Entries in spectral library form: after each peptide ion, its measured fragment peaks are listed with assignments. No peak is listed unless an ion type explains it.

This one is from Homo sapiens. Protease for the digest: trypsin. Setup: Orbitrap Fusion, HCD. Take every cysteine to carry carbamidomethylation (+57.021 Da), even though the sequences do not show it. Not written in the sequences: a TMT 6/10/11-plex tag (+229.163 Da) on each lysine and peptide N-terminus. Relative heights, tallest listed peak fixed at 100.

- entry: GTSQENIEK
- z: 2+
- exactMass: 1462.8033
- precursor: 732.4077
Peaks
230.169 | 100 [tag ion]
259.195 | 4 [a(1)]
287.189 | 11 [b(1)]
360.244 | 7 [a(2)]
376.277 | 38 [y(1)]
388.238 | 12 [b(2)]
447.272 | 5 [a(3)]
475.268 | 12 [b(3)]
575.335 | 13 [a(4)]
585.327 | 10 [b(4)-H2O]
603.330 | 15 [b(4)]
618.402 | 9 [y(3)]
714.370 | 5 [b(5)-H2O]
715.414 | 8 [y(4)-NH3]
723.401 | 10 [p-H2O++]
723.893 | 13 [p-NH3++]
818.413 | 6 [a(6)]
846.412 | 27 [b(6)]
861.483 | 7 [y(5)]
959.495 | 14 [b(7)]
1060.538 | 4 [a(8)]
1076.571 | 8 [y(7)]
1088.544 | 16 [b(8)]
Match probability: 0.99